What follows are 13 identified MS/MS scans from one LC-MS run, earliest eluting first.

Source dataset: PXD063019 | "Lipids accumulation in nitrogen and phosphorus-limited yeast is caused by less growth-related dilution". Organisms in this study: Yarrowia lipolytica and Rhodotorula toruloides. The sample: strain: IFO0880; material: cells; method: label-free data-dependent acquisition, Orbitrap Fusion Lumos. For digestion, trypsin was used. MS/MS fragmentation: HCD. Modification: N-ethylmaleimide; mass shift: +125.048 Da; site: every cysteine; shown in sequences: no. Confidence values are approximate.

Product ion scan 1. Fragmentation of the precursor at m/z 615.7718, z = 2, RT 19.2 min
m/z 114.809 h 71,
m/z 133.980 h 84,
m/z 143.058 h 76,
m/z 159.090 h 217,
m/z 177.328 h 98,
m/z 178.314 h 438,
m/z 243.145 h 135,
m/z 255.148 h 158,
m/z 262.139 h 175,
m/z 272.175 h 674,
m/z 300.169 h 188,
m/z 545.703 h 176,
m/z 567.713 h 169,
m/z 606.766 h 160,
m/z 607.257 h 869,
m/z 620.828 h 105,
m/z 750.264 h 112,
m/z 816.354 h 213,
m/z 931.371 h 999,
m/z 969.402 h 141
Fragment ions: {"931.371": "y8", "607.257": "prec-NH3++", "272.175": "a2", "159.090": "imm(W)", "300.169": "b2", "262.139": "y2", "606.766": "prec-H2O++", "969.402": "b8"}
Leading candidate: WIDSQSHDDK [probable, 90%]
Precursor error: -1.8 ppm
Observed mass: 1229.529 Da

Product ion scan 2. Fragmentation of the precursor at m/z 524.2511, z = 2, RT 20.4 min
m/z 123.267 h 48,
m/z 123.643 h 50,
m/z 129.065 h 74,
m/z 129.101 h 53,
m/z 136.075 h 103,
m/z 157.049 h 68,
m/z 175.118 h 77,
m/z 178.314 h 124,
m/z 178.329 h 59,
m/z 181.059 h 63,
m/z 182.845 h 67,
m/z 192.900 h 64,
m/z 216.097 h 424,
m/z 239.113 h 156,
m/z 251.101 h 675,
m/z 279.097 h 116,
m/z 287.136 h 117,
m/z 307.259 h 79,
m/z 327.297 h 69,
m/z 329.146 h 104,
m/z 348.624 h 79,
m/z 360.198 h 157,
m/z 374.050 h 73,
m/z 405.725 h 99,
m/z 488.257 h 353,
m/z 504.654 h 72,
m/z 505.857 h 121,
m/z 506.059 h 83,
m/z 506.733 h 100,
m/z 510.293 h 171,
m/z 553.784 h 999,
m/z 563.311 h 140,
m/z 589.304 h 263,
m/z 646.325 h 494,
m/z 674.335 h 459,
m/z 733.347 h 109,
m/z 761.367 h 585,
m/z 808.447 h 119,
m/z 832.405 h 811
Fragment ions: {"832.405": "y7", "761.367": "y6", "674.335": "y5", "216.097": "b2", "488.257": "y4", "360.198": "y3", "287.136": "b3", "175.118": "y1"}
Leading candidate: TNASWQNAR [secure, 99%]
Precursor error: -1.6 ppm
Observed mass: 1046.488 Da

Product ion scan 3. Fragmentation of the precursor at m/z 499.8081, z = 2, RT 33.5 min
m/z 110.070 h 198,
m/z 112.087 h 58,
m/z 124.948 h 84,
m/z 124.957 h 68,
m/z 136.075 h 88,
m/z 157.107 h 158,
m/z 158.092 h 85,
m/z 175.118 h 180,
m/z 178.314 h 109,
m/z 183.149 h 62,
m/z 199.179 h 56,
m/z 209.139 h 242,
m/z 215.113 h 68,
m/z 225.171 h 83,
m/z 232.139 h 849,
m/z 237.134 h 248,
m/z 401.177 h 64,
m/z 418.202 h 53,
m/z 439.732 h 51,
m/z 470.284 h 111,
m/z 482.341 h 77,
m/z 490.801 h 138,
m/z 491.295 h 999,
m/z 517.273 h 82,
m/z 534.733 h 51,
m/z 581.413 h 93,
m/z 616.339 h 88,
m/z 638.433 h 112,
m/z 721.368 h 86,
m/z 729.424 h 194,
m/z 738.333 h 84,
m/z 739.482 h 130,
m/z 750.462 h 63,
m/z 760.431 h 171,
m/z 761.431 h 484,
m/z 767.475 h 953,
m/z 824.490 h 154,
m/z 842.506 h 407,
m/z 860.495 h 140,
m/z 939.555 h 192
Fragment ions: {"491.295": "prec-NH3++", "767.475": "b7", "232.139": "y2", "842.506": "y8", "729.424": "y7", "175.118": "y1", "157.107": "y1-H2O", "824.490": "b8", "490.801": "prec-H2O++", "739.482": "a7", "638.433": "b6", "581.413": "b5", "616.339": "y6", "158.092": "y1-NH3", "517.273": "y5", "482.341": "b4", "215.113": "y2-NH3", "401.177": "y4-NH3", "112.087": "imm(R-NH3)", "418.202": "y4"}
Leading candidate: RLIVVGEGR [secure, 99%]
Precursor error: -1.6 ppm
Observed mass: 997.602 Da

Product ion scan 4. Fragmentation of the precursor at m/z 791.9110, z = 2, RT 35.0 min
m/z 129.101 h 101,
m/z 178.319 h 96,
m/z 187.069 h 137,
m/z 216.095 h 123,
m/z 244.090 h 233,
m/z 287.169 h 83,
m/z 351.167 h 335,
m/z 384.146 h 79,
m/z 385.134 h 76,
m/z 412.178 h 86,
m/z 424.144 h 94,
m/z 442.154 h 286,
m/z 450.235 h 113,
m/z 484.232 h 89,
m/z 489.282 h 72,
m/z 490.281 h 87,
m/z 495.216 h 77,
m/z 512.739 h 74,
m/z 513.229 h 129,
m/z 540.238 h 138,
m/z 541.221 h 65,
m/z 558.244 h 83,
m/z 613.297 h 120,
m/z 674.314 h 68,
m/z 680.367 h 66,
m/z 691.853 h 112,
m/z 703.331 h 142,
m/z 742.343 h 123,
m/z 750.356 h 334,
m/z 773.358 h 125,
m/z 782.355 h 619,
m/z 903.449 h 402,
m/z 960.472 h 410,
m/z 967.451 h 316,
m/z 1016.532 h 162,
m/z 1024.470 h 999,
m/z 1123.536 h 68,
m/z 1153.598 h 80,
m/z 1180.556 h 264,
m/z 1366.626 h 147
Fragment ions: {"903.449": "y9", "1016.532": "y10", "703.331": "y7", "773.358": "y8-NH3", "691.853": "y14++", "1153.598": "y11", "489.282": "b10++", "680.367": "b7"}
Leading candidate: TVAASHLISPGTGSER [probable, 90%]
Precursor error: -2.3 ppm
Observed mass: 1581.807 Da

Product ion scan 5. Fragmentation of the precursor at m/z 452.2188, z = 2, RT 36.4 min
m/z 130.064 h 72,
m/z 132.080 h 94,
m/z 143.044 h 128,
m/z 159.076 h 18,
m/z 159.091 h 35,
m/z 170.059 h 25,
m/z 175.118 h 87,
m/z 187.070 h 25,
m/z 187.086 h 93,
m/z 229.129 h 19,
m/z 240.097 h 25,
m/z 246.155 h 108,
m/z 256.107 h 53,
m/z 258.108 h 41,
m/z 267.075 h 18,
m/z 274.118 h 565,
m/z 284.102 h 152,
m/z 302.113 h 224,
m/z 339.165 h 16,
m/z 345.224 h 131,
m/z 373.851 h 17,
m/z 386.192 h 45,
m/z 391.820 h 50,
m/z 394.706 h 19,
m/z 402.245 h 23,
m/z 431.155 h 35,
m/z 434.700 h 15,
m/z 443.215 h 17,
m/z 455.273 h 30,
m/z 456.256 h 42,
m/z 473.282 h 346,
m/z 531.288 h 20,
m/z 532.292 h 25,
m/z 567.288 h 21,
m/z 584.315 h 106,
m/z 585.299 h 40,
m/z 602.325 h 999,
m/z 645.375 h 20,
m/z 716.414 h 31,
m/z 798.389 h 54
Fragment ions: {"602.325": "y5", "274.118": "a2", "473.282": "y4", "302.113": "b2", "284.102": "b2-H2O", "345.224": "y3", "246.155": "y2", "584.315": "y5-H2O", "175.118": "y1", "386.192": "y6-NH3++", "456.256": "y4-NH3", "258.108": "int(EQ)", "585.299": "y5-NH3", "431.155": "b3", "159.091": "imm(W)", "455.273": "y4-H2O", "240.097": "int(EQ-H2O)", "394.706": "y6++", "229.129": "y2-NH3", "443.215": "prec-H2O++"}
Leading candidate: DWEQVAR [secure, 99%]
Precursor error: -1.8 ppm
Observed mass: 902.423 Da

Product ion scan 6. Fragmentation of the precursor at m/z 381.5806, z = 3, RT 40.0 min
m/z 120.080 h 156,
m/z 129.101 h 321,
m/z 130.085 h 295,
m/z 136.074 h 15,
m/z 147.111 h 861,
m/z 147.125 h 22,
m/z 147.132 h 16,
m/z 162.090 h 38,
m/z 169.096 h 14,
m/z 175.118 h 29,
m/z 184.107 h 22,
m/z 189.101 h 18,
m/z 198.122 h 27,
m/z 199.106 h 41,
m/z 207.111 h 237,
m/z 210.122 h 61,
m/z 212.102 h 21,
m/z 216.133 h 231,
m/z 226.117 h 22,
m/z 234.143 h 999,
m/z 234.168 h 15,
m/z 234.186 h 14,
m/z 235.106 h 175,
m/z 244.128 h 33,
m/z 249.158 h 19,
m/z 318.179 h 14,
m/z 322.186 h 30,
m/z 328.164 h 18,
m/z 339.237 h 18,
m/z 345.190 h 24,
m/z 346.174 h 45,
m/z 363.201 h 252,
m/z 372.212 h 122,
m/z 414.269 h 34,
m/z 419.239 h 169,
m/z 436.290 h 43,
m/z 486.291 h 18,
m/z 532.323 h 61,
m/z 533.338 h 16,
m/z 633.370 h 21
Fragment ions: {"147.111": "y1", "129.101": "y1-H2O", "130.085": "y1-NH3", "436.290": "b4", "414.269": "y4", "339.237": "b3", "533.338": "b5"}
Leading candidate: KPLPPPVPAVK [secure, 98%]
Precursor error: -2.0 ppm
Observed mass: 1141.720 Da

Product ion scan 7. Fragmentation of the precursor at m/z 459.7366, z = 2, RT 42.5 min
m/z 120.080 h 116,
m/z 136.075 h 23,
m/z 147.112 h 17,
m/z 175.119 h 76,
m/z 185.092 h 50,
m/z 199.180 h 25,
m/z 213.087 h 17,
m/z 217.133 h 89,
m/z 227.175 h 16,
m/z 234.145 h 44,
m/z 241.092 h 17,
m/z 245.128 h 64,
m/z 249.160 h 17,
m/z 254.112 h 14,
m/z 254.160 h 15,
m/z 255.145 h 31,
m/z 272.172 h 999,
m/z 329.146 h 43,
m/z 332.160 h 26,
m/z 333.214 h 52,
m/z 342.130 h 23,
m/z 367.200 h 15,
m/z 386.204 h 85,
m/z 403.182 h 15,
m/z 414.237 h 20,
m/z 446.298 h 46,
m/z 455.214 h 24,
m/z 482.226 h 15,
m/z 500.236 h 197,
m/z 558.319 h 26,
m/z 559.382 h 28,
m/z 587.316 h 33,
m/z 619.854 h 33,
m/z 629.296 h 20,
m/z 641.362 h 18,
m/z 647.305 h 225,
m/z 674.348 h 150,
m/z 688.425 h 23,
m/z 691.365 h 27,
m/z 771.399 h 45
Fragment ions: {"272.172": "y2", "647.305": "b6", "500.236": "int(PSSLD)", "674.348": "y6", "120.080": "imm(F)", "217.133": "a2", "386.204": "y7++", "175.119": "y1", "245.128": "b2", "185.092": "int(PS)", "771.399": "y7", "587.316": "y5", "255.145": "y2-NH3", "332.160": "b3", "629.296": "b6-H2O", "213.087": "int(DP)", "403.182": "int(SSLD)", "254.160": "y2-H2O"}
Leading candidate: FPSSLDPR [secure, 99%]
Precursor error: -2.2 ppm
Observed mass: 917.459 Da

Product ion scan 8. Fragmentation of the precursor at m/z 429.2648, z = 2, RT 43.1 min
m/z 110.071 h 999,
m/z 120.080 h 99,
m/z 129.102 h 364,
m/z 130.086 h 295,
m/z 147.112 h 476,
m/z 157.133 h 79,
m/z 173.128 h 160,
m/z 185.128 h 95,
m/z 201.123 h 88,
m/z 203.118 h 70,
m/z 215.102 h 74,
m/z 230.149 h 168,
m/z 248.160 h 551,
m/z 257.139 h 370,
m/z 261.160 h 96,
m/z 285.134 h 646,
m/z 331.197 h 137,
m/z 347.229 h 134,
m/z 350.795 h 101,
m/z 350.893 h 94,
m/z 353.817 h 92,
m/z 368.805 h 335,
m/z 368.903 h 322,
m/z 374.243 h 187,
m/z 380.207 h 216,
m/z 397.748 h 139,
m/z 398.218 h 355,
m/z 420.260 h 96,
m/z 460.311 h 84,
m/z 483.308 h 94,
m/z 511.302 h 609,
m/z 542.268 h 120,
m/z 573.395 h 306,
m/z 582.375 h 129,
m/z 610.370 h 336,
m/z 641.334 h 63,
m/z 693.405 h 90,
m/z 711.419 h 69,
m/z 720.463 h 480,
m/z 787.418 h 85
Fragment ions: {"110.071": "imm(H)", "285.134": "b2", "511.302": "b4", "248.160": "y2", "720.463": "y6", "147.112": "y1", "257.139": "a2", "129.102": "y1-H2O", "398.218": "b3", "610.370": "b5", "573.395": "y5", "130.086": "y1-NH3", "380.207": "b3-H2O", "374.243": "int(FLL)", "230.149": "y2-H2O", "173.128": "int(VT-CO)", "347.229": "y3", "582.375": "a5", "120.080": "imm(F)", "420.260": "prec-H2O++", "261.160": "int(FL)", "483.308": "a4", "693.405": "b6-H2O", "201.123": "int(VT)", "460.311": "y4", "711.419": "b6"}
Leading candidate: HFLLVTK [secure, 99%]
Precursor error: -2.4 ppm
Observed mass: 856.515 Da

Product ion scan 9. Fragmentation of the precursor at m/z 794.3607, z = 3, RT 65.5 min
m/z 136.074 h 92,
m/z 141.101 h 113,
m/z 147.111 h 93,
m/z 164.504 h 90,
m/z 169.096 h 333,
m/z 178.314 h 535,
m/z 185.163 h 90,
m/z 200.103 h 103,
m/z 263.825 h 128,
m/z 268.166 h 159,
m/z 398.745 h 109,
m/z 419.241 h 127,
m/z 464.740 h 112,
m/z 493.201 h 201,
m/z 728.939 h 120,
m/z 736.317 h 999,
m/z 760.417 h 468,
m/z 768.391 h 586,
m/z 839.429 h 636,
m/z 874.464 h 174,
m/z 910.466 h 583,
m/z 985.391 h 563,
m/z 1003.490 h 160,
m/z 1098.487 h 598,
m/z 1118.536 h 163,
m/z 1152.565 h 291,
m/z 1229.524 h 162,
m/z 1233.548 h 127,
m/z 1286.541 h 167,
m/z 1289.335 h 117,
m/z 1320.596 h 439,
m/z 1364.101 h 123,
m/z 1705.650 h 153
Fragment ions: {"736.317": "b13++", "839.429": "y9", "1098.487": "b9", "768.391": "y8", "910.466": "y10", "985.391": "b8", "1152.565": "y13", "493.201": "b8++", "1286.541": "b11", "1229.524": "b10", "200.103": "int(AAG)", "147.111": "y1"}
Leading candidate: RGGWCGNELMGNAAAGGFATSTK [probable, 90%]
Precursor error: -3.6 ppm
Observed mass: 2380.060 Da

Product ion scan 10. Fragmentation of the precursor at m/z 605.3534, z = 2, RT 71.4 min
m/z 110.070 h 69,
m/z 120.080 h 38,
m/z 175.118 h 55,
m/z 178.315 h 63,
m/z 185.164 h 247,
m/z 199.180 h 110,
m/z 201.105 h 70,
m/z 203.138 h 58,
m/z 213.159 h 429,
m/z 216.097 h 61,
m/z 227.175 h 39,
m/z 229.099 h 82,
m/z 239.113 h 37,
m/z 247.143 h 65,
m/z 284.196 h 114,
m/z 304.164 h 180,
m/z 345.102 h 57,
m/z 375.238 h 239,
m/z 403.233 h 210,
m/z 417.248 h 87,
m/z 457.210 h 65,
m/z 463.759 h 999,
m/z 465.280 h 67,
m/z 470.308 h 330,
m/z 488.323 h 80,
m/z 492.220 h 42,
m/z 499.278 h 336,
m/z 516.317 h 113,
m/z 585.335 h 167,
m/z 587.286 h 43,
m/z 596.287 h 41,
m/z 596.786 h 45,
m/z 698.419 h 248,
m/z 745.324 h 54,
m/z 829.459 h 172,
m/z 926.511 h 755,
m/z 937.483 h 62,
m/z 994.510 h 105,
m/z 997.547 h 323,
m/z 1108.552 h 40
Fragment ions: {"463.759": "y8++", "926.511": "y8", "213.159": "b2", "499.278": "y9++", "470.308": "y4", "997.547": "y9", "698.419": "y6", "185.164": "a2", "829.459": "y7", "585.335": "y5", "284.196": "b3", "229.099": "int(PM)", "201.105": "int(PM-CO)", "457.210": "int(PMLD)", "175.118": "y1"}
Leading candidate: VLAPMLDPVVR [secure, 99%]
Precursor error: -2.4 ppm
Observed mass: 1208.692 Da

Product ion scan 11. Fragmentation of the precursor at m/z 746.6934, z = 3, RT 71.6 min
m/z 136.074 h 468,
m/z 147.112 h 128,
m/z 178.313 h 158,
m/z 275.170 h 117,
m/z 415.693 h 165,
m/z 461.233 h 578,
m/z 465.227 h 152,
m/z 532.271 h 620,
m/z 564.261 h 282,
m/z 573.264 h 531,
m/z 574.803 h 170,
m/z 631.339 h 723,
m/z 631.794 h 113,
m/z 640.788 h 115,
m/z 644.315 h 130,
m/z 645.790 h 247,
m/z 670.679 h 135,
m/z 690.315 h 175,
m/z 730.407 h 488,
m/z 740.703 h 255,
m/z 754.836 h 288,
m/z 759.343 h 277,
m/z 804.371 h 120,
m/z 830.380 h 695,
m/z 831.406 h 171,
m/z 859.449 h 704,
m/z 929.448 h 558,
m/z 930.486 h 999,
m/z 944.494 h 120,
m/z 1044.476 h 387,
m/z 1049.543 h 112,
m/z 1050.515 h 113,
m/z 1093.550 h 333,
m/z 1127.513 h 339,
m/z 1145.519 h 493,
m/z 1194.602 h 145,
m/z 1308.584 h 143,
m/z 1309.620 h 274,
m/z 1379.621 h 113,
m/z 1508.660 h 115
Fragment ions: {"930.486": "y9", "631.339": "y6", "859.449": "y8", "830.380": "b7", "532.271": "y5", "461.233": "y4", "929.448": "b8", "573.264": "b10++", "1145.519": "b10", "730.407": "y7", "136.074": "imm(Y)", "1044.476": "b9", "1127.513": "b10-H2O", "1093.550": "y10", "754.836": "b13++", "564.261": "b10-H2O++", "759.343": "b6", "1309.620": "y12", "645.790": "b11-H2O++", "690.315": "b12++", "415.693": "b7++", "465.227": "b8++", "1194.602": "y11", "1308.584": "b11", "644.315": "b5", "147.112": "y1", "804.371": "b14++", "275.170": "y2", "1508.660": "b13", "1379.621": "b12"}
Leading candidate: NREMLDAVDTYAEVVAGEQK [secure, 99%]
Precursor error: -2.3 ppm
Observed mass: 2237.058 Da

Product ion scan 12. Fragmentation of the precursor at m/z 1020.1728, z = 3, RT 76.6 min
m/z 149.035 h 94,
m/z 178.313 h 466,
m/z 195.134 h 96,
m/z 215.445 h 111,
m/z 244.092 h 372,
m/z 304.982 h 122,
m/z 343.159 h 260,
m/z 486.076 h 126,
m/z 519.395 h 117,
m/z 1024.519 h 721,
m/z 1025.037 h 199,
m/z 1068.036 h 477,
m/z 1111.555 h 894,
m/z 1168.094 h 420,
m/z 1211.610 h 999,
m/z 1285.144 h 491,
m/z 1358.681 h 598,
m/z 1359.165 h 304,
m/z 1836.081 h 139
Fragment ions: {"1211.610": "y24++", "1111.555": "y22++", "1024.519": "y20++", "1358.681": "y26++", "1285.144": "y25++", "1068.036": "b21++", "1168.094": "y23++", "244.092": "b2", "343.159": "b3"}
Leading candidate: DQVFFSLSSPSTSAAARPALTTSPSFTER [probable, 90%]
Precursor error: -2.5 ppm
Organism: Rhodotorula toruloides
Observed mass: 3057.497 Da

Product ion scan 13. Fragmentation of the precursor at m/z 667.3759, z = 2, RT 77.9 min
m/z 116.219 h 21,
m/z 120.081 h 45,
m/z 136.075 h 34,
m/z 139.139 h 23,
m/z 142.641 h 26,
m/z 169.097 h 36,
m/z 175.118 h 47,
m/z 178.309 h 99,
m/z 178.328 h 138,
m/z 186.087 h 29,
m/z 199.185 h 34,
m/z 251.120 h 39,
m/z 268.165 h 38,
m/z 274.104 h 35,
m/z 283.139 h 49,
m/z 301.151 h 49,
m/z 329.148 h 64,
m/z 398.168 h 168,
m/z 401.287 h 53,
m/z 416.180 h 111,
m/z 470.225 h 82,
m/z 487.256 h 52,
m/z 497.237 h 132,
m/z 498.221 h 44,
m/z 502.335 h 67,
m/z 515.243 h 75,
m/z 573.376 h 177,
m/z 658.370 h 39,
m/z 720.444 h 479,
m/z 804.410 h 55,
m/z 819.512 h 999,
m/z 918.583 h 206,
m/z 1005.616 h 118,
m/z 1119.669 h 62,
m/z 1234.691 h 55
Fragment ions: {"819.512": "y7", "720.444": "y6", "918.583": "y8", "573.376": "y5", "398.168": "b4-H2O", "497.237": "b5-H2O", "1005.616": "y9", "416.180": "b4", "515.243": "b5", "502.335": "y4", "329.148": "b3", "1119.669": "y10", "1234.691": "y11", "401.287": "y3", "487.256": "a5", "301.151": "a3", "175.118": "y1", "120.081": "imm(F)", "498.221": "b5-NH3", "658.370": "prec-H2O++"}
Leading candidate: VDNSVVFATLIR [secure, 99%]
Precursor error: -2.2 ppm
Observed mass: 1332.737 Da